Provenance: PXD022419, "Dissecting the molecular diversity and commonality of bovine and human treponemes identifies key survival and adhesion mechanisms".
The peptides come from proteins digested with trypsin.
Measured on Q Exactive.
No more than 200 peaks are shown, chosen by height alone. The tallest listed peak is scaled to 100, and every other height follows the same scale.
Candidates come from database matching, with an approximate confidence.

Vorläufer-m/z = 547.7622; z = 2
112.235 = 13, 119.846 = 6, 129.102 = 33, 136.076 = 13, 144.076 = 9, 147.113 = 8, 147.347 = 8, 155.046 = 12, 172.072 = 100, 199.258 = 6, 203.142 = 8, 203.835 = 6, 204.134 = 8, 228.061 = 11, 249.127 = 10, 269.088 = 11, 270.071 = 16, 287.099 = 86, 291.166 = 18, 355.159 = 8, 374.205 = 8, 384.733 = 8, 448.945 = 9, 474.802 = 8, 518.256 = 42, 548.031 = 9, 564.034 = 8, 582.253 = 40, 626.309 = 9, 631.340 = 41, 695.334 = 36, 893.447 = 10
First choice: NGDIIGSM(ox)SGK (confidence 99%)
PTMs: oxidation on M8
Formula: C43H75N13O18S
Calculated monoisotopic mass: 1093.5074 Da
Error: +2.3 ppm
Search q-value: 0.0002
Precursor neutral mass: 1093.510 Da
Stretches of unproven order: N1-G2, G6-M8
Annotation: y1+ at 147.113, y2+ at 204.134, y3+ at 291.166, y6+ at 582.253, y7+ at 695.334, b2+ at 172.072, b3+ at 287.099, y1-H2O+ at 129.102, y4-CH4SO+ at 374.205, y6-CH4SO+ at 518.256, y7-CH4SO+ at 631.340, b2-NH3+ at 155.046, b3-H2O+ at 269.088, b3-NH3+ at 270.071, a2+ at 144.076